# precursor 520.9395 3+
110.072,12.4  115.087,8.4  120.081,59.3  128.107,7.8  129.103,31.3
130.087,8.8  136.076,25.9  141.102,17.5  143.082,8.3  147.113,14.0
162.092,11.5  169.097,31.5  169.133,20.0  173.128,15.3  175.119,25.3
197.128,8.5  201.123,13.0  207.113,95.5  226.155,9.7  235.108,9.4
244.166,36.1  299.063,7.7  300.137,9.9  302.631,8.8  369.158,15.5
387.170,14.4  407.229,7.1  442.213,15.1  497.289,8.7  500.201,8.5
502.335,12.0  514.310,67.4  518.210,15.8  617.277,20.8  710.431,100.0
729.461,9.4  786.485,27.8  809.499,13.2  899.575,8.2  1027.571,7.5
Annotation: y(1) 175.119, y(4) 514.310, y(6) 710.431, y(7) 809.499, y(9) 1027.571, b(2) 235.108, y(4)-NH3 497.289, a(2) 207.113, int(PA-CO) 141.102, int(PA) 169.097, int(VP-CO) 169.133, int(VP) 197.128, int(PAM) 300.137, int(PAMS) 387.170, int(PAMSM) 518.210, int(PAMSMV) 617.277, Imm-F 120.081
Peptide call: SFPAMSMVPVPNKR
Est. probability: 90%
Calculated monoisotopic mass: 1559.7952 Da; Error: +0.9 ppm; Intensity explained: 62%; Cleavages seen: 6 of 13; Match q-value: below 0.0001; From protein: U5 small nuclear ribonucleoprotein 40 kDa protein (EmuJ_000472000, A0A068XZ51); Position in protein: 8-21; Measured neutral mass: 1559.797 Da; Residues the ladder does not order: S1-F2, P3-M5, S6-M7, P9-V10, P11-K13

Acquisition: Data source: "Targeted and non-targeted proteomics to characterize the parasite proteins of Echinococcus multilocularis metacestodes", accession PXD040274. The sample material stems from Echinococcus multilocularis. The enzyme used for digestion was trypsin. Peptides were fragmented with HCD.